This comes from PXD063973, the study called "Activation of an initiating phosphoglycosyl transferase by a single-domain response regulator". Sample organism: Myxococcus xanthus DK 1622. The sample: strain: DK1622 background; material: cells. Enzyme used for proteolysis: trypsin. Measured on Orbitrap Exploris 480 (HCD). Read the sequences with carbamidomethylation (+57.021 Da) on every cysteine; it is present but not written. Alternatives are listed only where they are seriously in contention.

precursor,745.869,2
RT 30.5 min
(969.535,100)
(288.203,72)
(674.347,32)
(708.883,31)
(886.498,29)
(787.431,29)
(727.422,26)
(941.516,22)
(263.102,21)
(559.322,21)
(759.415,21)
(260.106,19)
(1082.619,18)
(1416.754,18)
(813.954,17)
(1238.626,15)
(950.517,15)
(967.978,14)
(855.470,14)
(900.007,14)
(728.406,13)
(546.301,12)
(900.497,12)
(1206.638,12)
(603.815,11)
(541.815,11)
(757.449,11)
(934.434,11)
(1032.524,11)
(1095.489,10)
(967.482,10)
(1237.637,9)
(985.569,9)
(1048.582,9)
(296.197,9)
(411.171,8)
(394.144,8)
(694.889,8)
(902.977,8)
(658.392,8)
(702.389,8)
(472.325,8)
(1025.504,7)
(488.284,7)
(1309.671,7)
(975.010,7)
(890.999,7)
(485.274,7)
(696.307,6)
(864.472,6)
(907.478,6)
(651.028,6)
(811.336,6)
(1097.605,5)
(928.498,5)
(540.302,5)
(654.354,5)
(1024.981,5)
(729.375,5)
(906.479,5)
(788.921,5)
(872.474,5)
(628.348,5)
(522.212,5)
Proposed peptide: FDMQPDVADAIIR
How sure: 99%
PTMs: none | Monoisotopic mass: 1489.7235 Da | Source protein: Radical SAM domain protein (MXAN_5172, Q1D1Z8) | Species: Myxococcus xanthus | Measured neutral mass: 1489.723 Da | Order taken from the database: F1-D2, A8-D9, A10-I11, I12-R13
Explained peaks:
263.102,b2
288.203,y2
394.144,b3
472.325,y4
485.274,y9^2
540.302,y10-H2O^2
658.392,y6
757.449,y7
855.470,y8-NH3
872.474,y8
969.535,y9
1097.605,y10
Another precursor seems to contribute: GLAVTRPDGTTHPIPITATPVVLDAAEIR, charge 4, m/z 746.17; its peaks: y4 488.284, y5 559.322, y6 674.347, y7 787.431, y8 886.498, y9 985.569, y10 1082.619, b14 1416.754